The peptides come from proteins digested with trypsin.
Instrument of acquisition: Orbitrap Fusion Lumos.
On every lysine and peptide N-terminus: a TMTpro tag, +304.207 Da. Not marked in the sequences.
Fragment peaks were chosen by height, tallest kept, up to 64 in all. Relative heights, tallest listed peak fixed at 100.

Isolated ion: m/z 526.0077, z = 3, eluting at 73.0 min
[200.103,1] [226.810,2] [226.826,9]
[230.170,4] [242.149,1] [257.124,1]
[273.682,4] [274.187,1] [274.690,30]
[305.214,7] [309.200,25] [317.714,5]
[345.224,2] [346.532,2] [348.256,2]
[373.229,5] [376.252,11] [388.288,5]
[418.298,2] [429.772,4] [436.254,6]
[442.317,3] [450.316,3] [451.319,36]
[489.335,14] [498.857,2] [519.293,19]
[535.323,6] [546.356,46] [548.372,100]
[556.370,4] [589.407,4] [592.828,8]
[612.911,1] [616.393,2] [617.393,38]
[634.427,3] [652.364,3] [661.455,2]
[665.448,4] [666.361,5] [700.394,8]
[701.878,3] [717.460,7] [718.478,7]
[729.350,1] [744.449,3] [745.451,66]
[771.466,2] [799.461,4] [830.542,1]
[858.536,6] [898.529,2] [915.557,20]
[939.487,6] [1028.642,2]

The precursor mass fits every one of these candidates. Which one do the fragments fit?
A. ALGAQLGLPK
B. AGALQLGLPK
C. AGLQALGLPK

ALGAQLGLPK, candidate A.

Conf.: 99%
Peaks accounted for:
200.103 → int AQ
242.149 → int QL
257.124 → int GAQ
274.690 → y2++
305.214 → tag ion
348.256 → a1
376.252 → b1
451.319 → y1
489.335 → b2
546.356 → b3
548.372 → y2
617.393 → b4
661.455 → y3
717.460 → a5
718.478 → y4
745.451 → b5
830.542 → a6
858.536 → b6
898.529 → b7-NH3
915.557 → b7
1028.642 → b8